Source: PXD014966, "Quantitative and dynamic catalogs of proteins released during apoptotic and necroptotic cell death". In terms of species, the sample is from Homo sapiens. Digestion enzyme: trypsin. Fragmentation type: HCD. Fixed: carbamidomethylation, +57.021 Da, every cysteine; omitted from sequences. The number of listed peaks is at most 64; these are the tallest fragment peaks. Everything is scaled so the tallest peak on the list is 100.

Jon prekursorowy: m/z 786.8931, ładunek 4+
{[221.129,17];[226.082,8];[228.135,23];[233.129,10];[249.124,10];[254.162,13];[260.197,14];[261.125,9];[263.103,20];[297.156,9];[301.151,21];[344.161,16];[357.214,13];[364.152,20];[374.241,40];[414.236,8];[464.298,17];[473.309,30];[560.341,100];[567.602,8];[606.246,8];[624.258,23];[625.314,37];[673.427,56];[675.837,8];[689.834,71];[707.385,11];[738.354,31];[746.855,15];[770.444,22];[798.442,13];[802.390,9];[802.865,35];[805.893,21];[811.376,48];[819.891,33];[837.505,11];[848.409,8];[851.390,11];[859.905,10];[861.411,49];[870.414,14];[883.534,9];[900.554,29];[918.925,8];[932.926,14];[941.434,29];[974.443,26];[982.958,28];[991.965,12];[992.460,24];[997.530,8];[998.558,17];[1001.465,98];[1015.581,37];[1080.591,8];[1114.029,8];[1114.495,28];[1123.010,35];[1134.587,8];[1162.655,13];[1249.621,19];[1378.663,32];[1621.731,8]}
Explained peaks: b2-H2O at 226.082, internal IN at 228.135, internal PY-CO at 233.129, b4++ at 249.124, internal PR at 254.162, y2 at 260.197, internal PY at 261.125, internal FD at 263.103, internal SVN at 301.151, y3-NH3 at 357.214, internal TFD at 364.152, y3 at 374.241, internal NLSV at 414.236, internal PRPL at 464.298, y4 at 473.309, y5 at 560.341, y6 at 673.427, b6 at 707.385, b12++ at 746.855, y7-NH3 at 770.444, b13-NH3++ at 802.865, b13++ at 811.376, b14-NH3++ at 851.390, b14++ at 859.905, y8-NH3 at 883.534, y8 at 900.554, b15-NH3++ at 932.926, b15++ at 941.434, b16-H2O++ at 982.958, b16++ at 991.965, b16++ isotope at 992.460, y9-NH3 at 998.558, y9 at 1015.581, b9 at 1080.591, b18-NH3++ at 1114.495, b18++ at 1123.010, y10 at 1162.655
Peptide: QDPRPLPYLCHDEPYTFDINLSVNLK (0.99)
Molecular formula: C142H214N36O43S
Calculated mass: 3143.5386 Da
Error: +1.5 ppm
Intensity explained: 58%
Backbone bonds with an ion: 15 of 25
Source protein: Fumarylacetoacetase (FAH, P16930)
Location: 279-304
Measured neutral mass: 3143.543 Da
Residues the ladder does not order: Q1-R4, P5-L6, P7-L9, C10-D12, I19-N20, L25-K26